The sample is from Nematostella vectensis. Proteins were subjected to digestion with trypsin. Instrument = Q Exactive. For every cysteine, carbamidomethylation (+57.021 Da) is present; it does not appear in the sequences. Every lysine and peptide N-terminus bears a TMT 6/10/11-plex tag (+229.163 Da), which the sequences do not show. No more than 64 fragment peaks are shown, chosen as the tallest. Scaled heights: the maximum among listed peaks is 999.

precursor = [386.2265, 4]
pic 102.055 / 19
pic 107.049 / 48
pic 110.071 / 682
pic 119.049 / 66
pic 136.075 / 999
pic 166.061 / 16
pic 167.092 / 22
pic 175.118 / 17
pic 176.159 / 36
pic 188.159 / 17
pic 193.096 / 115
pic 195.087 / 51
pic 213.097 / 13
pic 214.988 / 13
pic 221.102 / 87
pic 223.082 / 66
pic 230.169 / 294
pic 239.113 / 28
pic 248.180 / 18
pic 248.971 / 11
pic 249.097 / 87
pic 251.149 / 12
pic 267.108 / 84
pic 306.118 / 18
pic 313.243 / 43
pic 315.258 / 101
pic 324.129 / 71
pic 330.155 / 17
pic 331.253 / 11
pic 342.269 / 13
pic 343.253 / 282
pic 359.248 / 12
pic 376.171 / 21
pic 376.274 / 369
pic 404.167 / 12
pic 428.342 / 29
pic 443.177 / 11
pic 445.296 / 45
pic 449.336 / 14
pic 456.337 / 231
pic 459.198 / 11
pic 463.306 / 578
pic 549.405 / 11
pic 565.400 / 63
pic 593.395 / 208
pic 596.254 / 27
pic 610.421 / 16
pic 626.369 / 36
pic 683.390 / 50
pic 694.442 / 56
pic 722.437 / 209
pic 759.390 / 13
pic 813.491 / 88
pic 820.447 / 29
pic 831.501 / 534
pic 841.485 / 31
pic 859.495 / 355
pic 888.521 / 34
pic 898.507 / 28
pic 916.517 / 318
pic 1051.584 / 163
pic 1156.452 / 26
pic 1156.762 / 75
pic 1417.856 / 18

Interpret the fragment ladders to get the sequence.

Neutral precursor mass: 1540.877 Da, from m/z 386.2265 at charge 4+.

Stepping through the y ions from the C-terminus, beginning from water plus a proton (19.018):
y1 376.274: +357.256 = K(+229.16)
y2 463.306: +87.032 = S
y3 626.369: +163.063 = Y
y4 683.390: +57.021 = G
y5 820.447: +137.057 = H
Final y -> MH+: 721.44 = a gap (residues unknown)

The b-ion series, read from the N-terminus, with a start of 1.007 (one proton):
b1 343.253: +342.246 = L/I with the terminal +229.16
b2 456.337: +113.084 = L/I
b3 593.395: +137.058 = H
b4 722.437: +129.042 = E
b5 859.495: +137.058 = H
b6 916.517: +57.022 = G
What is left from the last b ion to MH+ less water: 607.36 = a gap (residues unknown)

Peptide: IIHEHGYSK | calculated mass: 1540.877 Da. The masses do not tell L from I, so that choice is not read from the ladders.

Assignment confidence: 0.99
Identified fragments:
| m/z | ion |
|---|---|
| 376.274 | y(1) +K |
| 463.306 | y(2) +S |
| 626.369 | y(3) +Y |
| 683.390 | y(4) +G |
| 820.447 | y(5) +H |
| 343.253 | b(1) +I |
| 456.337 | b(2) +I |
| 593.395 | b(3) +H |
| 722.437 | b(4) +E |
| 859.495 | b(5) +H |
| 916.517 | b(6) +G |
| 359.248 | y(1)-17 |
| 445.296 | y(2)-18 |
| 841.485 | b(5)-18 |
| 898.507 | b(6)-18 |
| 315.258 | a(1) |
| 428.342 | a(2) |
| 565.400 | a(3) |
| 694.442 | a(4) |
| 831.501 | a(5) |
| 888.521 | a(6) |
| 167.092 | internal HG-28 |
| 195.087 | internal HG |
| 239.113 | internal HE-28 |
| 249.097 | internal HE-18 |
| 251.149 | internal IH |
| 267.108 | internal HE |
| 306.118 | internal EHG-18 |
| 324.129 | internal EHG |
| 404.167 | internal HEH |
| 102.055 | E immonium |
| 110.071 | H immonium |
| 136.075 | Y immonium |
| 230.169 | tag ion |